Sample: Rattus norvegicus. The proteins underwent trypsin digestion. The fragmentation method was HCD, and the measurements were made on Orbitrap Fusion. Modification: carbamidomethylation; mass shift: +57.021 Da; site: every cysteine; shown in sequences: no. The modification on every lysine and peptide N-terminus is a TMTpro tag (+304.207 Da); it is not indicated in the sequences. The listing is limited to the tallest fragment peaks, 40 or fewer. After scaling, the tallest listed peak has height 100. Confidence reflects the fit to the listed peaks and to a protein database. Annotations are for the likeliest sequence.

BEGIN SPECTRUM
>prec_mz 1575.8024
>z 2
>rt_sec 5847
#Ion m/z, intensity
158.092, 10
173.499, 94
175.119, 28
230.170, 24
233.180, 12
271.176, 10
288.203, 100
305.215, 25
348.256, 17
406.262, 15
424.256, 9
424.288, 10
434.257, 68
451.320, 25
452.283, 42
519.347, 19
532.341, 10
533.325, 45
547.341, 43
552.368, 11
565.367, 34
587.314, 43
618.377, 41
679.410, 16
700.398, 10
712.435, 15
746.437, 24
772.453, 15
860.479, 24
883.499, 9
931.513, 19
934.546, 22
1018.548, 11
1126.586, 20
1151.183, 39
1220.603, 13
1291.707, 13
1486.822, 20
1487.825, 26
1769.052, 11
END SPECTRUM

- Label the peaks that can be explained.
  158.092 (y1-NH3), 175.119 (y1), 271.176 (y2-NH3), 288.203 (y2), 305.215 (tag ion), 406.262 (a1), 434.257 (b1), 519.347 (a2), 547.341 (b2), 587.314 (y5), 618.377 (b3), 700.398 (y6), 746.437 (b4), 860.479 (b5), 931.513 (b6), 1018.548 (b7), 1220.603 (b9), 1486.822 (y13), 1487.825 (y13+i)

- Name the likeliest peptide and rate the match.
  ELAQNASSDTPMDPVTFIQTLPSDLR
How sure: near certain
Lower-ranked matches: none

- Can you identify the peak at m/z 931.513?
  The signal at m/z 931.513 corresponds to b6, namely the first 6 residues (ELAQNA), charge 1+.